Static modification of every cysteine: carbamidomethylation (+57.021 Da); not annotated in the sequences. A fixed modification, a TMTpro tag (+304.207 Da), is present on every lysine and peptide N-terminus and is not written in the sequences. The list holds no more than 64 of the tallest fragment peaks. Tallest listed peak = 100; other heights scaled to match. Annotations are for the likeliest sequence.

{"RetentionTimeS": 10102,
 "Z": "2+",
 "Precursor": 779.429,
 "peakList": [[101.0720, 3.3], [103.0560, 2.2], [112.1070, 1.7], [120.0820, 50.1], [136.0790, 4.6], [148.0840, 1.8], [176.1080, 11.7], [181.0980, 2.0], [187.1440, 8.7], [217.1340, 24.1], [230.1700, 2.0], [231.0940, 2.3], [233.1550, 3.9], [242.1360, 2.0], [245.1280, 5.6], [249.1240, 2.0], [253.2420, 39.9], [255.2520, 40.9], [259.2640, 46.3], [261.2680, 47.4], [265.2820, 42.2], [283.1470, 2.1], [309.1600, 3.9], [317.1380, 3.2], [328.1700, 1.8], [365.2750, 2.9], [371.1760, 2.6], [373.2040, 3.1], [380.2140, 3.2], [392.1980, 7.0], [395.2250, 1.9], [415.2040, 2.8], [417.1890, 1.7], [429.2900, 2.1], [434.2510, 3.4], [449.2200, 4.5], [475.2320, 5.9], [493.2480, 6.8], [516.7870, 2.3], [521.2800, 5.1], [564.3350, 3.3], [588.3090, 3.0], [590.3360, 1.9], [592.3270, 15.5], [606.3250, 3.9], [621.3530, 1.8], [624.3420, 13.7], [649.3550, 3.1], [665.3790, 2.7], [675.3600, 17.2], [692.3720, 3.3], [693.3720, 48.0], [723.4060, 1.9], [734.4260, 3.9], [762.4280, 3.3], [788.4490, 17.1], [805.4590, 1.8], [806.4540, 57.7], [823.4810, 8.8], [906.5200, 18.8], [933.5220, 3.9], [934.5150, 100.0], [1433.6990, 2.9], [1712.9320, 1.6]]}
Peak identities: [(380.2140, "y_3 +FTL"), (624.3420, "y_5 +PF"), (434.2510, "b_1 +E"), (521.2800, "b_2 +S"), (592.3270, "b_3 +A"), (693.3720, "b_4 +T"), (806.4540, "b_5 +L"), (934.5150, "b_6 +Q"), (606.3250, "y_5-H2O"), (675.3600, "b_4-H2O"), (788.4490, "b_5-H2O"), (564.3350, "a_3"), (665.3790, "a_4"), (906.5200, "a_6"), (217.1340, "internal-PF-CO"), (245.1280, "internal-PF"), (249.1240, "internal-FT"), (373.2040, "internal-SATL"), (392.1980, "internal-PFF"), (101.0720, "immonium Q"), (120.0820, "immonium F")]
Putative peptide: ESATLQPFFTL, probability 99%
Modified residues: only the fixed ones | Molecular formula: C67[13C]7H113N13[15N]2O21 | Calculated mass: 1556.8411 Da | Bond coverage: 7 of 10 | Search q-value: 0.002 | Measured neutral mass: 1556.843 Da | Specificity: one end was not made by the enzyme | Order not shown by the fragments: P7-F8, F9-L11

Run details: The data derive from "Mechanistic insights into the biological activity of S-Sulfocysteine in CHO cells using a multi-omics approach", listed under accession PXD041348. The specimen is from Cricetulus griseus. Sample details: run type: fraction series; strain: CHO-K1 GS; material: cells; extract: tryptic peptides, high pH reversed-phase fraction; fraction: fraction 3. The peptides result from digestion with trypsin. Mass spectrometer: timsTOF Pro.